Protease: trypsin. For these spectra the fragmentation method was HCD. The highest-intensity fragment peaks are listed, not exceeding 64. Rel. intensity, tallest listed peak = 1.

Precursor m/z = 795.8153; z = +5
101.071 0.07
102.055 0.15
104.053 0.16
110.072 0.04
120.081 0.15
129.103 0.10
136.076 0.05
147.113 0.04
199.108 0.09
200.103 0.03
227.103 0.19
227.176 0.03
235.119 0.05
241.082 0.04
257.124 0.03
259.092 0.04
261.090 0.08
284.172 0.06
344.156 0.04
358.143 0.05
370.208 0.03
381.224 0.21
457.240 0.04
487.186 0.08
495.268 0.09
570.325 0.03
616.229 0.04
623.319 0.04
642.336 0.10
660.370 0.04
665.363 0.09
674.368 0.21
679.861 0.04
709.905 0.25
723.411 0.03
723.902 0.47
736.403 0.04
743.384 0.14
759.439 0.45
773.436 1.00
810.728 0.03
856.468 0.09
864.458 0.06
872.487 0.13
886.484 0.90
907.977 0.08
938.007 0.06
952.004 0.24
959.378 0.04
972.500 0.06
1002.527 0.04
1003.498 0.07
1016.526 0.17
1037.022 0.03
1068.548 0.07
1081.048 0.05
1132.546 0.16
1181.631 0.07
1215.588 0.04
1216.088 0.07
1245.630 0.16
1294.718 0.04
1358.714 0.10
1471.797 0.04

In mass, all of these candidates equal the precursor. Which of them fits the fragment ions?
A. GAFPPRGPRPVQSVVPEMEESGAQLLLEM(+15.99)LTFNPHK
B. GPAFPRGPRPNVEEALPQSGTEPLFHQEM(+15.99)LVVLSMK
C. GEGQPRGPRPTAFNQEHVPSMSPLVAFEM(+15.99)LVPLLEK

Pick A, GAFPPRGPRPVQSVVPEMEESGAQLLLEM(+15.99)LTFNPHK. Match counts for b and y ions: 28 for A, 1 for B and 2 for C.

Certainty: 0.99
Annotation: 101.07 [a2+]; 102.06 [imm(E)]; 104.05 [imm(M)]; 110.07 [imm(H)]; 120.08 [imm(F)]; 129.10 [y1-H2O+]; 147.11 [y1+]; 199.11 [internal-PE-CO]; 200.10 [internal-AQ]; 227.10 [internal-PE]; 227.18 [internal-LL]; 235.12 [internal-PH]; 241.08 [internal-EE-H2O]; 257.12 [internal-GAQ]; 259.09 [internal-EE]; 261.09 [internal-EM]; 284.17 [y2+]; 344.16 [internal-SGAQ]; 358.14 [internal-PEM]; 370.21 [internal-GAQL]; 381.22 [y3+]; 487.19 [internal-PEME]; 495.27 [y4+]; 616.23 [internal-PEMEE]; 623.32 [y10++]; 642.34 [y5+]; 674.37 [b13++]; 679.86 [y11++]; 723.90 [b14++]; 736.40 [y12++]; 743.38 [y6+]; 773.44 [b15++]; 810.73 [y21+++]; 856.47 [y7+]; 864.46 [y15++]; 886.48 [b17++]; 907.98 [y16++]; 952.00 [b18++]; 972.50 [y17++]; 1003.50 [y8+]; 1016.53 [b19++]; 1037.02 [y18++]; 1068.55 [y9-CH4SO+]; 1081.05 [b20++]; 1132.55 [y9+]; 1181.63 [y10-CH4SO+]; 1215.59 [y21++]; 1216.09 [y21++ isotope]; 1245.63 [y10+]; 1294.72 [y11-CH4SO+]; 1358.71 [y11+]; 1471.80 [y12+]